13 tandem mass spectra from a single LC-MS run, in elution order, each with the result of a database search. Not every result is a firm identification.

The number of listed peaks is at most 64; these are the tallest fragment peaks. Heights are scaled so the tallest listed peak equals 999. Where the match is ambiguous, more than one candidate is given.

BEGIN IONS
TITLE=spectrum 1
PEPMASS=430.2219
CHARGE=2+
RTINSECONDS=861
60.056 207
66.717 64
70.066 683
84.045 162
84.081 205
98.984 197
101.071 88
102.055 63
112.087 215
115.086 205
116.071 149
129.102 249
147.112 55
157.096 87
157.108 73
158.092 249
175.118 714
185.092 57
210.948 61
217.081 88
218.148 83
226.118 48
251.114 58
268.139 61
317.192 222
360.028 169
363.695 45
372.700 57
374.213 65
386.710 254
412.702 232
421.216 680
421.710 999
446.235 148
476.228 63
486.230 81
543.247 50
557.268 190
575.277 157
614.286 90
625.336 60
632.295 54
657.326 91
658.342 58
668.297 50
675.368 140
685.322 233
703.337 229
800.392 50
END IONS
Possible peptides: unassigned

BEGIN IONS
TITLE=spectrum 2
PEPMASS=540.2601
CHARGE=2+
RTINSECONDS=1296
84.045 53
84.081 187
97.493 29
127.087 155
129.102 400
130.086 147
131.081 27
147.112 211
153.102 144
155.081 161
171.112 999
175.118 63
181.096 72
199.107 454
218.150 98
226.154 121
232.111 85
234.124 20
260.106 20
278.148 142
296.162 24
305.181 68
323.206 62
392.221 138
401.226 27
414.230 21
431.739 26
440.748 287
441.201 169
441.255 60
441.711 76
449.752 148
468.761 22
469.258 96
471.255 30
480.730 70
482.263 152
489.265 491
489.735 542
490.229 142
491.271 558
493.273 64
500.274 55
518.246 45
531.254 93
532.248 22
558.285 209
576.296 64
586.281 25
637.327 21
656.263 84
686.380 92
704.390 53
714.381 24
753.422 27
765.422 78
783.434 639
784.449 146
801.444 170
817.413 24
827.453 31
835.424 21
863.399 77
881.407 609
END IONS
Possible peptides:
1. TPPKS(ph)PSSAK (fairly high)
Intensity explained: 72%
Assignments:
147.112	y1 +K
218.150	y2 +A
305.181	y3 +S
489.265	y5 +PS
656.263	y6 +S(ph)
881.407	y8 +PK
489.735	y9++ +P
199.107	b2 +TP
296.162	b3 +P
129.102	y1-H2O
130.086	y1-NH3
471.255	y5-H2O
558.285	y6-H3PO4
686.380	y7-H3PO4
783.434	y8-H3PO4
863.399	y8-H2O
440.748	y9-H3PO4++
480.730	y9-H2O++
181.096	b2-H2O
278.148	b3-H2O
493.273	b5-H3PO4
835.424	b9-H3PO4
171.112	a2
491.271	precursor-H3PO4++
531.254	precursor-H2O++
226.154	int PK
323.206	int PPK
84.081	imm K-NH3

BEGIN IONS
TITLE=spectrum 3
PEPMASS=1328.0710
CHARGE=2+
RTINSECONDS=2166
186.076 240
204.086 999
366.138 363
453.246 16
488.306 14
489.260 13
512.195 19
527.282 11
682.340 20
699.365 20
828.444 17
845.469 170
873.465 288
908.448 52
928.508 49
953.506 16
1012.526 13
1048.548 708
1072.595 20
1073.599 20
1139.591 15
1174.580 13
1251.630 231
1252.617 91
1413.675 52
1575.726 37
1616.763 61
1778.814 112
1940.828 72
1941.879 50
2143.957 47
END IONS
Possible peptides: unknown

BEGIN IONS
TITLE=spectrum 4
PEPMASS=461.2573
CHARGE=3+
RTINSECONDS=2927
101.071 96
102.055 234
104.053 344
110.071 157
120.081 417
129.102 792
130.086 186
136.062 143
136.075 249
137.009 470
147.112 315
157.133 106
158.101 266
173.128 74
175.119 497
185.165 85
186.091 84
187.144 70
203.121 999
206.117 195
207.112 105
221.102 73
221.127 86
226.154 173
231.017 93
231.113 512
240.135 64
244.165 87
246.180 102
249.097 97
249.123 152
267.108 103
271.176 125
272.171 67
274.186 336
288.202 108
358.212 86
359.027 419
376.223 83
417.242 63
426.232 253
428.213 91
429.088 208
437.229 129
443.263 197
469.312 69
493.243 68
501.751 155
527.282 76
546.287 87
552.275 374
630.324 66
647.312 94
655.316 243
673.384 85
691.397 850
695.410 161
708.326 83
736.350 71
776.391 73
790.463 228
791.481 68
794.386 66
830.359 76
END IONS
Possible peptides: not identified

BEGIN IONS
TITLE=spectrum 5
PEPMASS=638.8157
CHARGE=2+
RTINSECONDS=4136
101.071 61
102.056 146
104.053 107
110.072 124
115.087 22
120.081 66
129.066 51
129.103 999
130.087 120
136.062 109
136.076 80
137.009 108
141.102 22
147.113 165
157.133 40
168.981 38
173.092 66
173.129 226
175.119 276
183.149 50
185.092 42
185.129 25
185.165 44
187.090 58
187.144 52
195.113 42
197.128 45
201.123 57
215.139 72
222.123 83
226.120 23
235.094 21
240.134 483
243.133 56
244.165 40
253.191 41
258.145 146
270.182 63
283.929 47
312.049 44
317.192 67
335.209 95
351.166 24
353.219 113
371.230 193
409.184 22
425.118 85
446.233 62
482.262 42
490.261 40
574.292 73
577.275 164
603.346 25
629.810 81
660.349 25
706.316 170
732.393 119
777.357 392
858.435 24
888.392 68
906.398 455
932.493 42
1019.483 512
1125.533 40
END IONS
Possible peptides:
1. EKLEAEMEAAR (high)
Intensity explained: 50%
Assignments:
175.119	y1 +R
317.192	y3 +AA
446.233	y4 +E
577.275	y5 +M
706.316	y6 +E
777.357	y7 +A
906.398	y8 +E
1019.483	y9 +L
574.292	y10++ +K
258.145	b2 +EK
371.230	b3 +L
888.392	y8-H2O
240.134	b2-H2O
353.219	b3-H2O
482.262	b4-H2O
102.056	a1
629.810	precursor-H2O++
215.139	int LE-CO
243.133	int LE
104.053	imm M

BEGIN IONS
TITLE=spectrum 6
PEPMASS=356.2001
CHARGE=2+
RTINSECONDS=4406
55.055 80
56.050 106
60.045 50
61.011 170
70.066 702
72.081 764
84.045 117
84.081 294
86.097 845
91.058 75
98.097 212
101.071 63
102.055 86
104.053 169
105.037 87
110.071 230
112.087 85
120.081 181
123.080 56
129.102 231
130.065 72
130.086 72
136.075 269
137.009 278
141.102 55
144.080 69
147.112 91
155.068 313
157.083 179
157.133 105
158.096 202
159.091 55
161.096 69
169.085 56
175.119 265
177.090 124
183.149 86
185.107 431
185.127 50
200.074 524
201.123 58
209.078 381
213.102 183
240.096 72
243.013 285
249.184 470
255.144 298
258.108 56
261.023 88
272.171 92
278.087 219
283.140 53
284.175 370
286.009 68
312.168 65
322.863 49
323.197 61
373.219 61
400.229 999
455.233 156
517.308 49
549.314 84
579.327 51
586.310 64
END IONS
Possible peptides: no reliable match

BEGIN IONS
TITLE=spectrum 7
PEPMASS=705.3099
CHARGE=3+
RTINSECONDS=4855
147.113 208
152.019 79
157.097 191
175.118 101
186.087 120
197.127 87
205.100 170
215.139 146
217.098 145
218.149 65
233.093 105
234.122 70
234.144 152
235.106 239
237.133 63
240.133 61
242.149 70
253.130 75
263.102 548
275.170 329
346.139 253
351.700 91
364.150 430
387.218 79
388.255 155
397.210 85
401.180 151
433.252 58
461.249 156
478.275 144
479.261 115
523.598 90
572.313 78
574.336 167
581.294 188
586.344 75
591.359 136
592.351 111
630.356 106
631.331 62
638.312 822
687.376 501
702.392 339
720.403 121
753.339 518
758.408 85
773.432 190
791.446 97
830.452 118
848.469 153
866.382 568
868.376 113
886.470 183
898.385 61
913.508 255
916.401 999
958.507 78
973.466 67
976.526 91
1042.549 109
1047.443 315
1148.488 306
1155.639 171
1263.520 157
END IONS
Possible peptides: no peptide assigned

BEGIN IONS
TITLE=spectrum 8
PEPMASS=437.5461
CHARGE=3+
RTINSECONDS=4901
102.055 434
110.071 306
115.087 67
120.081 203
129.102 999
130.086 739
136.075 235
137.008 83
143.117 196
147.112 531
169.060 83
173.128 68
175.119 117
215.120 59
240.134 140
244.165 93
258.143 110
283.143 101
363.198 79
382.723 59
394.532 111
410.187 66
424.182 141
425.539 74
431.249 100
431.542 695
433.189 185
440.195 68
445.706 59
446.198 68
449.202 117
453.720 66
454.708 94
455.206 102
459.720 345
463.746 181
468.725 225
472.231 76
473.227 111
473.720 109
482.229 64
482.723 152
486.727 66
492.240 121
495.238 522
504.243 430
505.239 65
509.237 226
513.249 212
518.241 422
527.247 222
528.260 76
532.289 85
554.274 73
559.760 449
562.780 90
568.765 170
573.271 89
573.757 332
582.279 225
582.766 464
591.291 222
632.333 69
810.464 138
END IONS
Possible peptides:
1. TREYEKEAER (very low)
Assignments:
175.119	y1 +R
504.243	y4 +EAE
632.333	y5 +K
527.247	y8++ +EYE
468.725	b7++
568.765	b9++ +AE
453.720	y7-H2O++
518.241	y8-H2O++
459.720	b7-H2O++
495.238	b8-H2O++
559.760	b9-H2O++
431.542	precursor-H2O+++
102.055	imm E
136.075	imm Y

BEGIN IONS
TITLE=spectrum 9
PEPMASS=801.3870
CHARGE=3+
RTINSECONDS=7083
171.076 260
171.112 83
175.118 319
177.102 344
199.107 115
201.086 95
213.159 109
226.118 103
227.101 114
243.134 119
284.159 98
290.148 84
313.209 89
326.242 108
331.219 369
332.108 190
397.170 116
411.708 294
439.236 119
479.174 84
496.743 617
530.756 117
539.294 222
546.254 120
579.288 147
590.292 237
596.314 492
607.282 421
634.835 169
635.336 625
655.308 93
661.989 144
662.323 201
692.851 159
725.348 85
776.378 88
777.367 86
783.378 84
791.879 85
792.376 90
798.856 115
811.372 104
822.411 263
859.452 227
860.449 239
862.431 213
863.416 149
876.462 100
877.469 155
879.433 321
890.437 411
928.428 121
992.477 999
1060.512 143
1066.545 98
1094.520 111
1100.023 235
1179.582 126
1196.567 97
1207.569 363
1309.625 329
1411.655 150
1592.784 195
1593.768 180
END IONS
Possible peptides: unidentified

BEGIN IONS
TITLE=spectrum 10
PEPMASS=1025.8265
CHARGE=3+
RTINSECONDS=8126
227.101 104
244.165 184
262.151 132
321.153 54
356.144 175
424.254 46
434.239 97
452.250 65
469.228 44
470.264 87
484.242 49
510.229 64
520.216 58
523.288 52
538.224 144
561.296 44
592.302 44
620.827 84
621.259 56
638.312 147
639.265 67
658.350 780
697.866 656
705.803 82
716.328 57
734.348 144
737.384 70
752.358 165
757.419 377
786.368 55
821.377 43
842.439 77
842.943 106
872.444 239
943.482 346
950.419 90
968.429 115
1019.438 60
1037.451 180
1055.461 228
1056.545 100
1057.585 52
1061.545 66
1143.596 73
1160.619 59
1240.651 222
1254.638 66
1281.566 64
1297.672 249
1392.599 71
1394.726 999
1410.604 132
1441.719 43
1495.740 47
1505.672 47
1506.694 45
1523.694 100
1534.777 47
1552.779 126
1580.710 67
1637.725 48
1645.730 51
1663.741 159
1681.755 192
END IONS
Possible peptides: unassigned

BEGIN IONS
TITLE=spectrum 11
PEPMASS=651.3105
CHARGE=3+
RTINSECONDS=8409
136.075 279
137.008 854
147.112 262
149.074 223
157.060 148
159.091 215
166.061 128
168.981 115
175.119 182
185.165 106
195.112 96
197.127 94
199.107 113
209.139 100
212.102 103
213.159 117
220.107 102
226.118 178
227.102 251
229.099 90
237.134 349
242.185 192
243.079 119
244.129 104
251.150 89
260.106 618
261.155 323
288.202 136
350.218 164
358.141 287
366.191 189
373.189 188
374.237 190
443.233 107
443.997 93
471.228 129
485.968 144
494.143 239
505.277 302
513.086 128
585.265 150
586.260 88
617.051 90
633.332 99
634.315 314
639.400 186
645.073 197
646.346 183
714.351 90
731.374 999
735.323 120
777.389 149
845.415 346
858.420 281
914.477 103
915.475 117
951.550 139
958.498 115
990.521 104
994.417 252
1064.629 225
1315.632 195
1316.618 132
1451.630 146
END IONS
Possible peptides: no reliable match

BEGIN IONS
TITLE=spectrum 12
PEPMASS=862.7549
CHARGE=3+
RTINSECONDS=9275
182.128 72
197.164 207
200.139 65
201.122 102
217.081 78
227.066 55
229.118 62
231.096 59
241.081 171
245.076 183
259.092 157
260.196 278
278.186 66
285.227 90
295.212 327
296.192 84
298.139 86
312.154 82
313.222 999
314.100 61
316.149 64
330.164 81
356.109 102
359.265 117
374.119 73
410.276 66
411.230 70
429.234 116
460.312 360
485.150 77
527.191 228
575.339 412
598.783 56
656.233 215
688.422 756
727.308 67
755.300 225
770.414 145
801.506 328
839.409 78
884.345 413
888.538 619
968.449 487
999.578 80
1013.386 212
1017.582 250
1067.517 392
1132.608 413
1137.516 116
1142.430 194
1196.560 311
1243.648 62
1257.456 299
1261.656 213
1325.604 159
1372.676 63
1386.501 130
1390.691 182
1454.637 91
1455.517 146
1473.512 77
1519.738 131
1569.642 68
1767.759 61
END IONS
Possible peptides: unknown

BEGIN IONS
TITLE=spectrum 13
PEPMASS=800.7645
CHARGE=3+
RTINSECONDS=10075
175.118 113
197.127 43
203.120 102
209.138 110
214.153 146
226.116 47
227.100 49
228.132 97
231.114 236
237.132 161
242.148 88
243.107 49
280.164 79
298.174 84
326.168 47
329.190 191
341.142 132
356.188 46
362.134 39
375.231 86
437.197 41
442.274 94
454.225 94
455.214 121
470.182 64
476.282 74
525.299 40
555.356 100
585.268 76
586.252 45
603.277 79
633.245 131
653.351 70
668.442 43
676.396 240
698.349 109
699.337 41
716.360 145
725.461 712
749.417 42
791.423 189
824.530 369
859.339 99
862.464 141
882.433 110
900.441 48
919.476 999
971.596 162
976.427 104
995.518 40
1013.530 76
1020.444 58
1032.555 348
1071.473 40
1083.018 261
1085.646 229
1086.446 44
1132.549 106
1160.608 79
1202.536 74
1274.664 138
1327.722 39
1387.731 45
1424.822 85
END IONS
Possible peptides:
1. QLTEMLPSILNQLGADSLTSLR (high)
Intensity explained: 51%
Assignments:
175.118	y1 +R
375.231	y3 +SL
476.282	y4 +T
676.396	y6 +SL
791.423	y7 +D
862.464	y8 +A
919.476	y9 +G
1032.555	y10 +L
1160.608	y11 +Q
1274.664	y12 +N
1387.731	y13 +L
242.148	b2 +QL
603.277	b5 +TEM
716.360	b6 +L
900.441	b8 +PS
1013.530	b9 +I
326.168	b3-NH3
454.225	b4-H2O
455.214	b4-NH3
585.268	b5-H2O
586.252	b5-NH3
698.349	b6-H2O
699.337	b6-NH3
882.433	b8-H2O
995.518	b9-H2O
214.153	a2
228.132	int LN
243.107	int NQ
280.164	int LPS-H2O
298.174	int LPS
356.188	int LNQ
362.134	int TEM
525.299	int PSILN

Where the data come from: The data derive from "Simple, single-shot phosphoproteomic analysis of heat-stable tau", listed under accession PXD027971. Species in the dataset: Macaca mulatta and Rattus norvegicus. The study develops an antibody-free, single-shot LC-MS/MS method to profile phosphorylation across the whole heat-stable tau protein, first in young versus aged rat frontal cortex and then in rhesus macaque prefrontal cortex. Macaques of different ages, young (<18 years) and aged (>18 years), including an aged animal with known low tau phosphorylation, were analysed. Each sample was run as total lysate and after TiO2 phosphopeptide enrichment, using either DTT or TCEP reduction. Digestion: trypsin. For these measurements the instrument was Q Exactive.